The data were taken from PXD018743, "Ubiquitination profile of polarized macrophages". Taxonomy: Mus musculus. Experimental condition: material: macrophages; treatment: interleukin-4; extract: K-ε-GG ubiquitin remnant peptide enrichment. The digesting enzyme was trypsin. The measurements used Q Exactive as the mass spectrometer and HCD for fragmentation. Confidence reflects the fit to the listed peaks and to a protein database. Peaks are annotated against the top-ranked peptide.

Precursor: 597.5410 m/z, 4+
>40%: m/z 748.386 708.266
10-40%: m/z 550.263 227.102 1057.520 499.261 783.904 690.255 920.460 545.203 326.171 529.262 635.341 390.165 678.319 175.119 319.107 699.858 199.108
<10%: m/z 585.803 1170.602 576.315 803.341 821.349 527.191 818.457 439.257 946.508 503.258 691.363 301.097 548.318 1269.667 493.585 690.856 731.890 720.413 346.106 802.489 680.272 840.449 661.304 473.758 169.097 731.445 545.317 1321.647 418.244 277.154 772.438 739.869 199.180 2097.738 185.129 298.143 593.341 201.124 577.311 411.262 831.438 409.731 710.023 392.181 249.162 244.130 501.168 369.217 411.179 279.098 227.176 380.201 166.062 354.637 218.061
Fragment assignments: internal AP 169.097; y1 175.119; internal LA 185.129; internal TP 199.108; b2 218.061; internal PE 227.102; internal YL 277.154; internal YD 279.098; internal APE 298.143; b3-H2O 301.097; b3 319.107; internal PEV 326.171; internal HK(+114.04) 380.201; internal PEY 390.165; internal PEVL 439.257; y11+++ 499.261; b5-H2O 527.191; y7++ 529.262; b5 545.203; y4 550.263; internal PEVLH 576.315; y8++ 585.803; y9++ 635.341; y5 678.319; a6 680.272; b6-H2O 690.255; y10-H2O++ 690.856; y10-H2O++ M+1 691.363; y10++ 699.858; b6 708.266; y11-NH3++ 739.869; y11++ 748.386; y12++ 783.904; b7-H2O 803.341; internal PEVLHK(+114.04) 818.457; b7 821.349; y13-H2O++ 831.438; y13++ 840.449; y6 920.460; y7 1057.520; y8 1170.602; y9 1269.667
Peptide call: C(+57.02)GTPEYLAPEVLHK(+114.04)QPYDR
Reliability: 0.99
Mods: carbamidomethylation on C1 and a diglycine remnant of ubiquitin on K14; Molecular formula: C105H159N29O33S; Intensity explained: 90%; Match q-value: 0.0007; Organism: Mus musculus; Measured neutral mass: 2386.135 Da